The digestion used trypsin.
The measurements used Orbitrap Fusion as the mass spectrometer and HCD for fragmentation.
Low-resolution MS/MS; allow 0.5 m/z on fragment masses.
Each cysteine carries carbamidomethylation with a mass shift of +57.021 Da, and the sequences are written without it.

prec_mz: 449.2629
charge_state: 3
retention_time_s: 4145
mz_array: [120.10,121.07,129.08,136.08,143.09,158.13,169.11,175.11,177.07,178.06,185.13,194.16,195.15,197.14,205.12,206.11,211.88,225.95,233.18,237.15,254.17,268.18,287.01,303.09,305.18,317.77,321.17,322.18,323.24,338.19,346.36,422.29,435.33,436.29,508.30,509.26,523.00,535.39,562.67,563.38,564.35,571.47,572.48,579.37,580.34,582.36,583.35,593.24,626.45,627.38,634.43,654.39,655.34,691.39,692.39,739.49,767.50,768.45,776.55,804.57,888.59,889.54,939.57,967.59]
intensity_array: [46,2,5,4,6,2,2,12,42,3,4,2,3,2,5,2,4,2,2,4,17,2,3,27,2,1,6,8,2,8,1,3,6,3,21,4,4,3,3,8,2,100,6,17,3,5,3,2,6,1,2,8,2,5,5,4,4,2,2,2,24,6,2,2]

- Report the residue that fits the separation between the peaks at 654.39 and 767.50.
  The peaks are 113.11 apart, matching leucine or isoleucine (L/I) with residue mass 113.08.

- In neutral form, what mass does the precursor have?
  Mass (neutral) 1344.767 Da, computed as (m/z − 1.00728) × 3.

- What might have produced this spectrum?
  GFPRPVLAGIYR, probability 99%

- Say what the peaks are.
  y10++ at 571.47; immonium F at 120.10; a2+ at 177.07; y8+ at 888.59; y4+ at 508.30; y5+ at 579.37; y1+ at 175.11; b6+ at 654.39; y2+ at 338.19; y8+ 13C at 889.54; y2-NH3+ at 321.17; y6+ at 692.39; b2+ at 205.12; b7+ at 767.50; y4+ 13C at 509.26; immonium Y at 136.08; y9++ at 523.00; y5+ 13C at 580.34; y1-NH3+ at 158.13; b6+ 13C at 655.34; b7+ 13C at 768.45

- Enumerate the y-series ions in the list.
  y1, y2, y4, y5, y6, y8, y9 and y10.